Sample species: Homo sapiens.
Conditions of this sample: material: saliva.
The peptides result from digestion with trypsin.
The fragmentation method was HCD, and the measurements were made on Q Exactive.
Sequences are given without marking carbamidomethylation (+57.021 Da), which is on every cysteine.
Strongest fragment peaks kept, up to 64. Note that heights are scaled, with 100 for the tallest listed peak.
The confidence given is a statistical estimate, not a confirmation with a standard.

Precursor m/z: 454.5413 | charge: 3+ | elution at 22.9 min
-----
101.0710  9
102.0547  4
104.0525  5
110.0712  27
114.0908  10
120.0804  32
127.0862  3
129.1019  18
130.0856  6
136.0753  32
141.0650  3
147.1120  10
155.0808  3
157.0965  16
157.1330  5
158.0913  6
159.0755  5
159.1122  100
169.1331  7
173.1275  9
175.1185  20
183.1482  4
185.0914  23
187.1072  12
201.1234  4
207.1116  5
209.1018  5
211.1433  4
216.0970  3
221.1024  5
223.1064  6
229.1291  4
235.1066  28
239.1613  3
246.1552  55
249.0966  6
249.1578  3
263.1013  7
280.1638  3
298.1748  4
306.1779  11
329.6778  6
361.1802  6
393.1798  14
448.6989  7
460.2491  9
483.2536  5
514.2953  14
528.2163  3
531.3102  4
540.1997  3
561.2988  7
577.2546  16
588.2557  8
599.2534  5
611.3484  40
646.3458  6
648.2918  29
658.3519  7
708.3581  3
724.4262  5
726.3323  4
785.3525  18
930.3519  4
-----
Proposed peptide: SVDFQHASEDAR, probability 99%
Molecular formula: C56H84N18O22
Precursor error: +1.0 ppm
Explained intensity: 56%
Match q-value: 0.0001
From protein: Leukocyte elastase inhibitor (SERPINB1, P30740)
Taxon: Homo sapiens
Measured neutral mass: 1360.602 Da
Peptide ends: one end was not made by the enzyme
Residues the ladder does not order: S1-V2, D3-Q5, S8-E9
Fragment assignments: y1 (175.1185); y2 (246.1552); y3 (361.1802); y6 (648.2918); y10 2+ (588.2557); b2 (187.1072); b5 (577.2546); b7 (785.3525); b7 2+ (393.1798); y1-NH3 (158.0913); y2-NH3 (229.1291); y8-NH3 2+ (448.6989); a2 (159.1122); internal AS-H2O (141.0650); internal AS (159.0755); internal HA (209.1018); internal DF-CO (235.1066); internal DF (263.1013); internal DFQH (528.2163); immonium Q (101.0710); immonium E (102.0547); immonium H (110.0712); immonium F (120.0804)